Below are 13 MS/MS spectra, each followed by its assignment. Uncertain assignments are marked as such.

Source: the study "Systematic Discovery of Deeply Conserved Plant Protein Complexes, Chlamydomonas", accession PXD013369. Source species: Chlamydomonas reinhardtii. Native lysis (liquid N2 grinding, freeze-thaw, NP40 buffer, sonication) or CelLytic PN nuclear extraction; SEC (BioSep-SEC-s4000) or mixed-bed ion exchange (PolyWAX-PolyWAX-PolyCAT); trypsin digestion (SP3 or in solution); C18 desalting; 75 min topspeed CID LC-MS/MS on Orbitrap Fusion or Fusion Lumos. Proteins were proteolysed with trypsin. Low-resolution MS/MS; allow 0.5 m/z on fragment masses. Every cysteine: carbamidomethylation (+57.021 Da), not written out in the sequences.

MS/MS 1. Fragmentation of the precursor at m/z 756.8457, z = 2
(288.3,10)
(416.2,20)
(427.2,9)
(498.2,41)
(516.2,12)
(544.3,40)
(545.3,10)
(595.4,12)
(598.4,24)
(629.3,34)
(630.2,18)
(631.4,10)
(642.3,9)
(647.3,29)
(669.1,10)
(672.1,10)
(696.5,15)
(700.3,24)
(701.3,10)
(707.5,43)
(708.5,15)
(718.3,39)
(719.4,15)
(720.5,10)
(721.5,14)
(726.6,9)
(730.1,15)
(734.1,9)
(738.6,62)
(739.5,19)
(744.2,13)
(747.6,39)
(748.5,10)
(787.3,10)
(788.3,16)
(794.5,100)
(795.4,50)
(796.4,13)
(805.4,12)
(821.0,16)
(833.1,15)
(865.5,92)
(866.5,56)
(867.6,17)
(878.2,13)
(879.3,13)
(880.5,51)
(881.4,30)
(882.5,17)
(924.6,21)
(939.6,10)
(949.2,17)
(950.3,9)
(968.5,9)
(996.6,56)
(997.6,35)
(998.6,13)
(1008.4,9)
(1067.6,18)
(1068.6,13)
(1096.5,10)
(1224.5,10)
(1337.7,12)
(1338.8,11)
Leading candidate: EGEEAMASYQQLR at M+1
Confidence in the match: very strong
Alternative assignments: nothing close
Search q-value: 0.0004
Residues whose order the peaks leave open: E1-E4
Fragment ions: 288.3 (y2), 416.2 (y3), 544.3 (y4), 707.5 (y5), 794.5 (y6), 865.5 (y7), 996.6 (y8), 1067.6 (y9), 516.2 (b5), 647.3 (b6), 718.3 (b7), 805.4 (b8), 968.5 (b9), 1096.5 (b10), 1224.5 (b11), 1337.7 (b12), 427.2 (b4-18), 498.2 (b5-18), 629.3 (b6-18), 700.3 (b7-18), 787.3 (b8-18), 747.6 (precursor-18^2), 545.3 (y4 13C), 630.2 (b6-18 13C), 701.3 (b7-18 13C), 708.5 (y5 13C), 719.4 (b7 13C), 795.4 (y6 13C), 866.5 (y7 13C), 997.6 (y8 13C), 1068.6 (y9 13C), 1338.8 (b12 13C)

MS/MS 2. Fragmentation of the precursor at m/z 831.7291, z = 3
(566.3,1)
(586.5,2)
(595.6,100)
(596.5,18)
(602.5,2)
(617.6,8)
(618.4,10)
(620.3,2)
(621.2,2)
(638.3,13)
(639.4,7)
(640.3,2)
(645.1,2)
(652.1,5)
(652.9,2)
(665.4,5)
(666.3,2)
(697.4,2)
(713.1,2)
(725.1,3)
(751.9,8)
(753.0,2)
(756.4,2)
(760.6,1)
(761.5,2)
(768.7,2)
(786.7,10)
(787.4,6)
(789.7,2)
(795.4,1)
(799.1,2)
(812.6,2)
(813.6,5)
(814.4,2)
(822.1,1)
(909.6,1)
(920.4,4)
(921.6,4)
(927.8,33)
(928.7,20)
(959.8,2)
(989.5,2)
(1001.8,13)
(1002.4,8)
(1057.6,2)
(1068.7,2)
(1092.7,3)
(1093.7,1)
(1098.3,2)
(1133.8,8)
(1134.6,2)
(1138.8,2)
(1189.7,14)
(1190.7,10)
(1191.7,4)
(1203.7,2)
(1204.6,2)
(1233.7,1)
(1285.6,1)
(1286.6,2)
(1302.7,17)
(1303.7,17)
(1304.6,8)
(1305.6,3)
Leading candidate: YSCQVPANPDAVPPSGGSTQVFGR at M+2
Confidence in the match: weak
Alternative assignments: nothing close
Fragment ions: 1092.7 (y11), 1189.7 (y12), 595.6 (y12^2), 645.1 (y13^2), 786.7 (y16^2), 927.8 (y19^2), 638.3 (b5), 920.4 (b8), 1203.7 (b11), 1302.7 (b12), 652.1 (b12^2), 989.5 (a9), 639.4 (b5 13C), 1093.7 (y11 13C), 1190.7 (y12 13C), 1204.6 (b11 13C), 1303.7 (b12 13C)

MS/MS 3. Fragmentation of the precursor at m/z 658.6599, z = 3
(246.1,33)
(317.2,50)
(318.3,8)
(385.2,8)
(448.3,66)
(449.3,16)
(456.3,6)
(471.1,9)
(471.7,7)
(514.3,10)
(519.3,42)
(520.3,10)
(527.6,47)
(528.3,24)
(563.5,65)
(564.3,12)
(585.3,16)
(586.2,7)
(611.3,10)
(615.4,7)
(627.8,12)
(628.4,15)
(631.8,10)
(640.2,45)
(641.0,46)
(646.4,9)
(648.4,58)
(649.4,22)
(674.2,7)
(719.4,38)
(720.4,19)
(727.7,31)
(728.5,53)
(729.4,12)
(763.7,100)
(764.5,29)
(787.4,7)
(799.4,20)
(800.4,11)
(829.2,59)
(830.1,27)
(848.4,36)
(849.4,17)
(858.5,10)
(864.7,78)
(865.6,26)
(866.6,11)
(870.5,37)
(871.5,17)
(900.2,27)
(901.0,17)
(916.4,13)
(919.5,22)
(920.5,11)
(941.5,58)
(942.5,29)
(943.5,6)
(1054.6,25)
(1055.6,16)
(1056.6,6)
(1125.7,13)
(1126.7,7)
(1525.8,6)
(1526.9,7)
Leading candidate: AAVEDEIAAALAEAEAMAAR at M+1
Confidence in the match: very strong
Alternative assignments: nothing close
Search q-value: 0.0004
Residues whose order the peaks leave open: V3-E6, I7-A8
Fragment ions: 246.1 (y2), 317.2 (y3), 448.3 (y4), 519.3 (y5), 648.4 (y6), 719.4 (y7), 848.4 (y8), 919.5 (y9), 916.4 (y18^2), 615.4 (b6), 799.4 (b8), 870.5 (b9), 941.5 (b10), 471.1 (b10^2), 1054.6 (b11), 527.6 (b11^2), 1125.7 (b12), 563.5 (b12^2), 627.8 (b13^2), 727.7 (b15^2), 1525.8 (b16), 763.7 (b16^2), 829.2 (b17^2), 864.7 (b18^2), 900.2 (b19^2), 449.3 (y4 13C), 520.3 (y5 13C), 649.4 (y6 13C), 720.4 (y7 13C), 800.4 (b8 13C), 849.4 (y8 13C), 871.5 (b9 13C), 920.5 (y9 13C), 942.5 (b10 13C), 1055.6 (b11 13C), 1126.7 (b12 13C), 1526.9 (b16 13C)

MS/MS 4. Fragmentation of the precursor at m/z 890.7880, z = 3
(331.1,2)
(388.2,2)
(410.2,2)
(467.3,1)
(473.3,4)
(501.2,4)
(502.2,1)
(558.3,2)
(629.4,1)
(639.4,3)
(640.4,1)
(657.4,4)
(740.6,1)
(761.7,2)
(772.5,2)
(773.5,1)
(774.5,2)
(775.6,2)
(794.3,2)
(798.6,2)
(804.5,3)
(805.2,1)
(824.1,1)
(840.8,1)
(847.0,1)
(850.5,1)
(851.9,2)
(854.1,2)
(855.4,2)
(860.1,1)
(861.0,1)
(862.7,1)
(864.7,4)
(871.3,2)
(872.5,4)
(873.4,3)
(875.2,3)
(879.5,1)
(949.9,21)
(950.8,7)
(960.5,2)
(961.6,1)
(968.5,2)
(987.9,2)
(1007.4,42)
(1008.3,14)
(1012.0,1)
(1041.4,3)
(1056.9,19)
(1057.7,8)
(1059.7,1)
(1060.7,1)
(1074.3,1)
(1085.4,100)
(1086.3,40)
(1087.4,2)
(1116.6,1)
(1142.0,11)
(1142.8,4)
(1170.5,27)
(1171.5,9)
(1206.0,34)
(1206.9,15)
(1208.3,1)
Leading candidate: CVAGLGVDPVDLEATLVADAEEAAKR at M+1
Confidence in the match: strong
Alternative assignments: nothing close
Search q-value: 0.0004
Residues whose order the peaks leave open: C1-V2, P9-V10, D11-D19, A20-R26
Fragment ions: 774.5 (y7), 949.9 (y18^2), 1007.4 (y19^2), 1056.9 (y20^2), 1085.4 (y21^2), 1142.0 (y22^2), 1170.5 (y23^2), 1206.0 (y24^2), 804.5 (y24^3), 331.1 (b3), 501.2 (b5), 657.4 (b7), 772.5 (b8), 968.5 (b10), 872.5 (y8-17), 639.4 (b7-18), 473.3 (a5), 502.2 (b5 13C), 640.4 (b7-18 13C), 773.5 (b8 13C), 873.4 (y8-17 13C)

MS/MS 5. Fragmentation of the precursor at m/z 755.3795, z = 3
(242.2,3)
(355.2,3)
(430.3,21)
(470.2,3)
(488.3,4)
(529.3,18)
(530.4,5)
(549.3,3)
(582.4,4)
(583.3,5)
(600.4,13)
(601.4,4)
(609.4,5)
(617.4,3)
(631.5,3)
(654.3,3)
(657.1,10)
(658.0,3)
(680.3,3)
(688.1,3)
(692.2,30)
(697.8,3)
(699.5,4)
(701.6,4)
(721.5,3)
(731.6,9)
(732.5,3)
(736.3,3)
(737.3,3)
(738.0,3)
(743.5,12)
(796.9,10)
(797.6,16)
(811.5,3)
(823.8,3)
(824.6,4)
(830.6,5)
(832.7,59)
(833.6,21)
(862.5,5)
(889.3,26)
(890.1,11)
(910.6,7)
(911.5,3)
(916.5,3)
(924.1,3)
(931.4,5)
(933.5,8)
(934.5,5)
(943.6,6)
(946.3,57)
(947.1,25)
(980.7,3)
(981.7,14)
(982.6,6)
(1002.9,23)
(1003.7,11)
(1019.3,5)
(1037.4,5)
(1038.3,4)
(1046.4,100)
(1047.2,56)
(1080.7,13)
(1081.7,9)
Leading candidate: TASLNLAMSIVAETCKPWDR at M+1
Confidence in the match: moderate
Alternative assignments: TASLN[Deamidated]LAMSIVAETCKPWDR [very weak]
Fragment ions (best match): 688.1 (y11^2), 731.6 (y12^2), 796.9 (y13^2), 832.7 (y14^2), 946.3 (y16^2), 1002.9 (y17^2), 1046.4 (y18^2), 600.4 (b6), 242.2 (b3-18), 355.2 (b4-18), 470.2 (b5-17), 889.3 (y15^2 or b9), 601.4 (b6 13C)

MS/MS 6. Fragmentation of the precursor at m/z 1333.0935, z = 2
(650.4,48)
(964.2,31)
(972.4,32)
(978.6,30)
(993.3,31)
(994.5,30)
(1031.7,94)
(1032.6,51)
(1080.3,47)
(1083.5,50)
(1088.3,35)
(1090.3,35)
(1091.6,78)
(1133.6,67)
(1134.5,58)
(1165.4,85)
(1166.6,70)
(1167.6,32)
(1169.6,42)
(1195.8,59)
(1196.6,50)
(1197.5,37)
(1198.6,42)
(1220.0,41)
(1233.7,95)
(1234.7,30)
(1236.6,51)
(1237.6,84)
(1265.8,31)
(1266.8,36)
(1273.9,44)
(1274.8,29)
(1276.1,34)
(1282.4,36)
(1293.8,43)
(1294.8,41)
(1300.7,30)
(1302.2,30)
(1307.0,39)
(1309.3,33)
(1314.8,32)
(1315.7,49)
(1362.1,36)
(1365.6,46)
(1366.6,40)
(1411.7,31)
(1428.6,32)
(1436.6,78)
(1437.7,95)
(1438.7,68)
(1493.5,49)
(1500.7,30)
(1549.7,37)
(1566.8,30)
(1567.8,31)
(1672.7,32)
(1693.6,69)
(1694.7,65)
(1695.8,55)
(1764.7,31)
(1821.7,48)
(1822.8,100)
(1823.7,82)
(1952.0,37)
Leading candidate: AQAGAGTGTGAGAGAEAEAGDDDIFAAADR at M+1
Confidence in the match: weak
Alternative assignments: AQ[Deamidated]AGAGTGTGAGAGAEAEAGDDDIFAAADR [weak]
Fragment ions (best match): 650.4 (y6), 993.3 (y9), 1165.4 (y11), 1236.6 (y12), 1365.6 (y13), 1436.6 (y14), 1693.6 (y17), 1764.7 (y18), 1821.7 (y19), 1133.6 (y25^2), 1428.6 (b18), 1166.6 (y11 13C), 1366.6 (y13 13C), 1694.7 (y17 13C)

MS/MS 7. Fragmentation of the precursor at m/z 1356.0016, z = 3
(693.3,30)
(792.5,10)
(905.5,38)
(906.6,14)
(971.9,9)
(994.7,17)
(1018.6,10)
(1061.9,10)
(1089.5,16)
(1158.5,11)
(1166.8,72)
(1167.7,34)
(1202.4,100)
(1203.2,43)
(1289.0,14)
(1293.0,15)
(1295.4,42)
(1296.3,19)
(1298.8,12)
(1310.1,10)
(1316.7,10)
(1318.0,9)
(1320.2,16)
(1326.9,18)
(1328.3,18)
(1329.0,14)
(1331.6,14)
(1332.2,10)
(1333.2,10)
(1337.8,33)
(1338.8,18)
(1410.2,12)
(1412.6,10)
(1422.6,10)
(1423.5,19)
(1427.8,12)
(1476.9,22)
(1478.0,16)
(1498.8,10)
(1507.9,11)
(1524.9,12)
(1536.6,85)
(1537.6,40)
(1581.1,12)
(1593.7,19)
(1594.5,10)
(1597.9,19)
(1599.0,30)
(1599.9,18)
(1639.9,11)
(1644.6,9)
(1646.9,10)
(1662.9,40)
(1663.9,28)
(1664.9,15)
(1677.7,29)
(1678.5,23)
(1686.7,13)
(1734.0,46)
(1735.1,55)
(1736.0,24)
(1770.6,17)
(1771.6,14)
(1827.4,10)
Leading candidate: AEVLIADPANPGSQIWAPICSVDNN[Deamidated]DDLAILVGDTLCK
Confidence in the match: weak
Alternative assignments: AEVLIADPANPGSQIWAPICSVDN[Deamidated]NDDLAILVGDTLCK [weak]; AEVLIADPANPGSQIWAPICSVDNNDDLAILVGDTLCK at M+1 [very weak]
Fragment ions (best match): 693.3 (y6), 792.5 (y7), 905.5 (y8), 1018.6 (y9), 1089.5 (y10), 1061.9 (y19^2), 1166.8 (y21^2), 1295.4 (y23^2), 1536.6 (y28^2), 1735.1 (y32^2), 1827.4 (y34^2), 994.7 (b10), 1476.9 (b15), 1662.9 (b16), 1734.0 (b17), 1524.9 (b29^2), 1202.4 (y22^2 or y11), 906.6 (y8 13C), 1478.0 (b15 13C), 1663.9 (b16 13C)

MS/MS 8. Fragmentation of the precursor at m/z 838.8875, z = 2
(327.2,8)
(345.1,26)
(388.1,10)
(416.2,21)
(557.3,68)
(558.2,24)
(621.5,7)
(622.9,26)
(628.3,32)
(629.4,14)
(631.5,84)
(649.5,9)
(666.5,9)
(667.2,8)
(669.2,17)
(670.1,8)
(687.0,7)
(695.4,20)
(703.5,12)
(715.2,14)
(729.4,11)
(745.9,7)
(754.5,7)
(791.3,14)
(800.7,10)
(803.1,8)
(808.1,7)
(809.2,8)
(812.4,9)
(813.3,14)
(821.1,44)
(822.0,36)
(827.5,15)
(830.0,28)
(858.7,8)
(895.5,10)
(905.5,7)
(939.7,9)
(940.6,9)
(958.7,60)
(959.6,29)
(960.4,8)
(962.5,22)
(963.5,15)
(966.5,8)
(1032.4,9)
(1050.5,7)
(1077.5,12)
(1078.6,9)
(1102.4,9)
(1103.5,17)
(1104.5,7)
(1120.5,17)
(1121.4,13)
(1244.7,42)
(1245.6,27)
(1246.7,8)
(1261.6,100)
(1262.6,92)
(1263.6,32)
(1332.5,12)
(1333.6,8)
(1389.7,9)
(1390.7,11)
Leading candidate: WTGAPSN[Deamidated]GNYAPDLGR
Confidence in the match: very strong
Alternative assignments: nothing close
Precursor mass error: +0.8 ppm
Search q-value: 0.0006
Residues whose order the peaks leave open: G3-A4, P5-S6, P12-R16
Fragment ions: 557.3 (y5), 628.3 (y6), 791.3 (y7), 905.5 (y8), 962.5 (y9), 1077.5 (y10), 1261.6 (y12), 631.5 (y12^2), 1389.7 (y14), 695.4 (y14^2), 745.9 (y15^2), 416.2 (b4), 715.2 (b7), 1120.5 (b11), 754.5 (b8-18), 1032.4 (b10-17), 1102.4 (b11-18), 1103.5 (b11-17), 388.1 (a4), 345.1 (b3 or y3), 1332.5 (b13 or y13), 830.0 (precursor-18^2), 558.2 (y5 13C), 629.4 (y6 13C), 963.5 (y9 13C), 1078.6 (y10 13C), 1104.5 (b11-17 13C), 1121.4 (b11 13C), 1262.6 (y12 13C)

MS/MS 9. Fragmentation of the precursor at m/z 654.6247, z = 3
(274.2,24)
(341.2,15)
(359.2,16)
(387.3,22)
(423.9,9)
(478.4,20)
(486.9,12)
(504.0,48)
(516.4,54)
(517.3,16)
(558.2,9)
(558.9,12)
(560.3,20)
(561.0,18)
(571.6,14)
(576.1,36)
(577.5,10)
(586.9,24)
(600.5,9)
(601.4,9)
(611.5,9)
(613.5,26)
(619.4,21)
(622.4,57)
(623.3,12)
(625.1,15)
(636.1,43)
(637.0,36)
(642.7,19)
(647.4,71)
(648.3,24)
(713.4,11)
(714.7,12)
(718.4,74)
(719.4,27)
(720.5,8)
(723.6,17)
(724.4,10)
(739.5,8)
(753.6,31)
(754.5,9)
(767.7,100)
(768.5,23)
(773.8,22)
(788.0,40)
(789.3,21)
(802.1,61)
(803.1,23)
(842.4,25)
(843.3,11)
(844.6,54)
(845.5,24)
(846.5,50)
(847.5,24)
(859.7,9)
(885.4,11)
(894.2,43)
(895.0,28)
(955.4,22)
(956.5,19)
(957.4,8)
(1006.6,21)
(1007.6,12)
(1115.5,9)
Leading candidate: EDNPPCELCGAAMELVR at M+1
Confidence in the match: very strong
Alternative assignments: nothing close
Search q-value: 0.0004
Residues whose order the peaks leave open: E1-N3, P5-C6
Fragment ions: 274.2 (y2), 387.3 (y3), 516.4 (y4), 647.4 (y5), 718.4 (y6), 846.5 (y8), 423.9 (y8^2), 1006.6 (y9), 504.0 (y9^2), 560.3 (y10^2), 625.1 (y11^2), 753.6 (y13^2), 802.1 (y14^2), 359.2 (b3), 713.4 (b6), 842.4 (b7), 955.4 (b8), 478.4 (b8^2), 1115.5 (b9), 558.2 (b9^2), 586.9 (b10^2), 622.4 (b11^2), 723.6 (b13^2), 788.0 (b14^2), 844.6 (b15^2), 894.2 (b16^2), 341.2 (b3-18), 517.3 (y4 13C), 648.3 (y5 13C), 719.4 (y6 13C), 843.3 (b7 13C), 847.5 (y8 13C), 1007.6 (y9 13C)

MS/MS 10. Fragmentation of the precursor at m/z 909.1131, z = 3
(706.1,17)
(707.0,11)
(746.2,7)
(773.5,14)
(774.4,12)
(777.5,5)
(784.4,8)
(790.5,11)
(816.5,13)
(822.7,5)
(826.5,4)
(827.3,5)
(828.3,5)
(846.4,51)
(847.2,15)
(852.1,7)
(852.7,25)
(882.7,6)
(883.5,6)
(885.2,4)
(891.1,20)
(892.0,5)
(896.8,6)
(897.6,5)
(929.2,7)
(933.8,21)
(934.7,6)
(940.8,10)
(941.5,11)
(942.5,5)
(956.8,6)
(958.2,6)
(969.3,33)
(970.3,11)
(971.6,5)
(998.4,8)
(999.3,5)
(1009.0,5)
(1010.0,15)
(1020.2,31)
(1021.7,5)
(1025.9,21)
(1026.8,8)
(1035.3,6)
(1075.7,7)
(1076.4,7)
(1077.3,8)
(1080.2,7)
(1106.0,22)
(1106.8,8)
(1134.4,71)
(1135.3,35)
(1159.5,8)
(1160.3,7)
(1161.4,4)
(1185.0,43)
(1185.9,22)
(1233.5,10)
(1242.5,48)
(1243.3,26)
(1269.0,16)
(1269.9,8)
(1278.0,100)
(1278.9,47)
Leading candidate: AVADTGCLATLVSLESDGASSDDLKTK at M+1
Confidence in the match: strong
Alternative assignments: nothing close
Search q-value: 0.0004
Residues whose order the peaks leave open: A1-V2, T10-L11, V12-D17, G18-K27
Fragment ions: 826.5 (y16^2), 933.8 (y18^2), 969.3 (y19^2), 1025.9 (y20^2), 1106.0 (y21^2), 1134.4 (y22^2), 1185.0 (y23^2), 1242.5 (y24^2), 1278.0 (y25^2), 852.7 (b17^2)

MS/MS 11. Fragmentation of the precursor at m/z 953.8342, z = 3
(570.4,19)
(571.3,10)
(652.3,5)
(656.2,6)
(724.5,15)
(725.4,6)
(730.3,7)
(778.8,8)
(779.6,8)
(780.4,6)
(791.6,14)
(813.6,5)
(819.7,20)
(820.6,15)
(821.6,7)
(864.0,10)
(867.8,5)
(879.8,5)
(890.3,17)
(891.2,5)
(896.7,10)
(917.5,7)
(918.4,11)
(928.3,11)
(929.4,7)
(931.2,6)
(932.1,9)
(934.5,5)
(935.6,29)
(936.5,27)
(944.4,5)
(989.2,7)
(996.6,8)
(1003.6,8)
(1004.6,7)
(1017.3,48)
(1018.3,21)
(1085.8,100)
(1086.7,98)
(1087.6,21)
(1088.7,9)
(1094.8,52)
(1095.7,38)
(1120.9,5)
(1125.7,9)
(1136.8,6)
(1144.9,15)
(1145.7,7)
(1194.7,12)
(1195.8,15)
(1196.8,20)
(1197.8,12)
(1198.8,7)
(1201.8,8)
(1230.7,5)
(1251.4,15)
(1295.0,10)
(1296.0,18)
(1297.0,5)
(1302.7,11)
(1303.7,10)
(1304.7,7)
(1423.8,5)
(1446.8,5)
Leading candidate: N[Deamidated]SGVVKVQAIKWTGSPSDGNYVPQLGR at M+1
Confidence in the match: very weak
Alternative assignments: NSGVVKVQAIKWTGSPSDGN[Deamidated]YVPQLGR at M+1 [very weak]; NSGVVKVQ[Deamidated]AIKWTGSPSDGNYVPQLGR at M+1 [very weak]
Fragment ions (best match): 570.4 (y5), 1003.6 (y9), 1302.7 (y12), 1446.8 (y14), 813.6 (b8), 1125.7 (b11), 1144.9 (b22^2), 1303.7 (y12 13C)

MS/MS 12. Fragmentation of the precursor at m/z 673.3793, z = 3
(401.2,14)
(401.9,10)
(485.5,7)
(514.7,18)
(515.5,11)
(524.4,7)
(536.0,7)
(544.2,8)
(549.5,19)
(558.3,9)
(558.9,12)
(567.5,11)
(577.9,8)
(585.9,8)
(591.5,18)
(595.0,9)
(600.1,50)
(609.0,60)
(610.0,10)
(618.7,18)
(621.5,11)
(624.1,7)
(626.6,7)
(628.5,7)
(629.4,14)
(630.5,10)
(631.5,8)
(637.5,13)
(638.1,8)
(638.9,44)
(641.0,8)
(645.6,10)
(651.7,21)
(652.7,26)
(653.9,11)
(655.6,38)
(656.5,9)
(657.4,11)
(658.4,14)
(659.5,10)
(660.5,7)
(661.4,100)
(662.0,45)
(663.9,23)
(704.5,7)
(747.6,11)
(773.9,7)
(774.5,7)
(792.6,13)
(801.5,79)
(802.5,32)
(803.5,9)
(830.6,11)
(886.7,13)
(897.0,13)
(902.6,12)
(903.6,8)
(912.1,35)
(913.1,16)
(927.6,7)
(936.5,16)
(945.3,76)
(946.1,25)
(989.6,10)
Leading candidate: KPAARPPPAAASTPSSAAAAVK at M+1
Confidence in the match: strong
Alternative assignments: nothing close
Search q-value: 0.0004
Residues whose order the peaks leave open: P2-R5, P7-A11, S15-K22
Fragment ions: 704.5 (y8), 801.5 (y9), 902.6 (y10), 989.6 (y11), 747.6 (y17^2), 945.3 (y21^2), 524.4 (b5), 621.5 (b6), 558.3 (b12^2), 609.0 (b13^2), 657.4 (b14^2), 886.7 (b20^2 or b9), 802.5 (y9 13C), 903.6 (y10 13C)

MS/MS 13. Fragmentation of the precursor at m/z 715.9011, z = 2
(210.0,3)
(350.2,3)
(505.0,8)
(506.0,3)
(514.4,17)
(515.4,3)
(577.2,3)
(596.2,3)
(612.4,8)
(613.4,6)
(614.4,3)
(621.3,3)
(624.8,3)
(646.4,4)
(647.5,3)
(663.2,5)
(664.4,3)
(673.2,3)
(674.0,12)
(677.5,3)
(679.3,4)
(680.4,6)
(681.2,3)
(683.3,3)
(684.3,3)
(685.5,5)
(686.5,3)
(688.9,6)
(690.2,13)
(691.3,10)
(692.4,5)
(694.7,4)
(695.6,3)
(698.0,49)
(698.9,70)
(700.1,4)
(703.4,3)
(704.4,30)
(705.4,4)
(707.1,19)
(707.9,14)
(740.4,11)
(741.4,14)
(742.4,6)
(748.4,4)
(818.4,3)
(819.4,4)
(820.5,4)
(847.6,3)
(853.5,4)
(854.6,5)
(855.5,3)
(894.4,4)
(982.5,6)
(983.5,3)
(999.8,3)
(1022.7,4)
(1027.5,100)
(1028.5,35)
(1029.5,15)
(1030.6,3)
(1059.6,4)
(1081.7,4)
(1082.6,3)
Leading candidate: YWVQLGAPNLLR at M+1
Confidence in the match: very weak
Alternative assignments: YWVQ[Deamidated]LGAPNLLR [very weak]; YWVQLGAPN[Deamidated]LLR [very weak]
Fragment ions (best match): 612.4 (y5), 683.3 (y6), 740.4 (y7), 853.5 (y8), 350.2 (b2), 577.2 (b4), 690.2 (b5), 818.4 (b7), 673.2 (b5-17)